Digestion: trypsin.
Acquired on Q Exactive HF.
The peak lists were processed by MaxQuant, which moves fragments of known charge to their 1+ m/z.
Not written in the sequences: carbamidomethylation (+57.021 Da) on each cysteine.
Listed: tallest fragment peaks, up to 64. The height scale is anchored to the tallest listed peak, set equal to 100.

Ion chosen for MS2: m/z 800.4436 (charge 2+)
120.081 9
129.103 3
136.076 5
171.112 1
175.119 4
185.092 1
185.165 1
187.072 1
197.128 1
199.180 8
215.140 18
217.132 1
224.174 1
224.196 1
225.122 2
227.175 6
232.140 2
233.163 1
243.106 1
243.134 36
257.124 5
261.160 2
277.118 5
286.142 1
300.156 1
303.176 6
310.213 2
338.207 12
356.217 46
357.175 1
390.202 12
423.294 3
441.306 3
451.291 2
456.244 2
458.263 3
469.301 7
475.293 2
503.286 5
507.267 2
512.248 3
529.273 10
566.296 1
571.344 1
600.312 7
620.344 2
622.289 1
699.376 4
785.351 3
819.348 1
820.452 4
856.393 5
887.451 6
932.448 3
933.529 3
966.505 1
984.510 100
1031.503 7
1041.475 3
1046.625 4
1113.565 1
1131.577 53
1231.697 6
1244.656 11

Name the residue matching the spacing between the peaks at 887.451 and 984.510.
It works out to 97.059, which fits proline (P) (residue mass 97.053).

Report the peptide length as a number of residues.
Residues: 14.

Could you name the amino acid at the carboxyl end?
Arginine, R.

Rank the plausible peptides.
{"EILIFPSTVAPEQR": "99%"}

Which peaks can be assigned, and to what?
120.08: Imm-F, 171.11: VA internal, 175.12: y1, 185.09: PS internal, 199.18: IL-28 internal, 215.14: a2, 225.12: b2-18, 227.18: IL internal, 233.16: IF-28 internal, 243.13: b2, 261.16: IF internal, 303.18: y2, 338.21: b3-18, 356.22: b3, 441.31: a4, 451.29: b4-18, 456.24: PSTVA internal, 469.30: b4, 512.25: y4-17, 529.27: y4, 566.30: y10(2+), 600.31: y5, 699.38: y6, 887.45: y8, 966.51: y9-18, 984.51: y9, 1113.57: y10-18, 1131.58: y10, 1244.66: y11

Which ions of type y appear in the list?
y1, y2, y4, y5, y6, y8, y9, y10 and y11.

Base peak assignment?
Peak at m/z 984.510, assigned y9: the last 9 residues (PSTVAPEQR), charge 1+.

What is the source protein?
RNA-binding post-transcriptional regulator cip2 (BJF96_g3999, A0AA44WKY3), residues 330 to 343 (shared; other genes: 1).

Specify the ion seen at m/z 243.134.
The peak at m/z 243.134 is the ion b2, which here means the first 2 residues (EI), charge 1+.